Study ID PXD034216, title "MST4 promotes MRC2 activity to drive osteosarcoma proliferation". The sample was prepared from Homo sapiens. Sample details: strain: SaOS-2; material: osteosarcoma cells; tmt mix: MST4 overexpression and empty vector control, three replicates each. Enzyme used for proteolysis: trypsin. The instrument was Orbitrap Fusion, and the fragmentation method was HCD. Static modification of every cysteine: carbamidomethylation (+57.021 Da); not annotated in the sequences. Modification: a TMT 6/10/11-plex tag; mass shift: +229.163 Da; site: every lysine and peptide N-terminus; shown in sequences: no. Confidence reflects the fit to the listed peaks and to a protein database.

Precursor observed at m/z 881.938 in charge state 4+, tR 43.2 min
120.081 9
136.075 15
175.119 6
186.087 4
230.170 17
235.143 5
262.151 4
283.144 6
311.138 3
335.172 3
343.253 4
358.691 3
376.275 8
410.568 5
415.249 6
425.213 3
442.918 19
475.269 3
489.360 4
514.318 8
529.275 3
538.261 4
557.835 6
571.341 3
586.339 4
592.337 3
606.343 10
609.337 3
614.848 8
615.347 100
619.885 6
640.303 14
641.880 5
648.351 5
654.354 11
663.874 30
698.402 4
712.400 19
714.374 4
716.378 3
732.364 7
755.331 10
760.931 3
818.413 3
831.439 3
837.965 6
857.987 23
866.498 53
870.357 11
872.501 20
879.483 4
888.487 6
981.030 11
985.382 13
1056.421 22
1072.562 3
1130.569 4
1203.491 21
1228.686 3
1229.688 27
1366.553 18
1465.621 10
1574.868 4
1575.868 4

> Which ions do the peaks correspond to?
y1 (175.119); y2 (262.151); y3 (425.213); y5 (640.303); y6 (755.331); y7 (870.357); y8 (985.382); y9 (1056.421); y10 (1203.491); y11 (1366.553); y12 (1465.621); b3 (415.249); b4 (514.318); b5 (571.341); b8 2+ (557.835); b9 (1229.688); b9 2+ (615.347); b10 2+ (663.874); b11 2+ (712.400); b12 2+ (760.931); b14 2+ (837.965); b15 2+ (888.487); b17 2+ (981.030); b9-H2O 2+ (606.343); b15-H2O 2+ (879.483); internal QG (186.087); internal YF-CO (283.144); internal YF (311.138); internal PPGTQG (538.261); imm. F (120.081); imm. Y (136.075); tag ion (230.170)

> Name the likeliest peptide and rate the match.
{"GGAVGGEKDPPPPGTQGVVYFADDDNTYSR": 0.99}

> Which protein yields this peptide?
Galactosylgalactosylxylosylprotein 3-beta-glucuronosyltransferase 3 (B3GAT3, O94766), residues 172 to 201.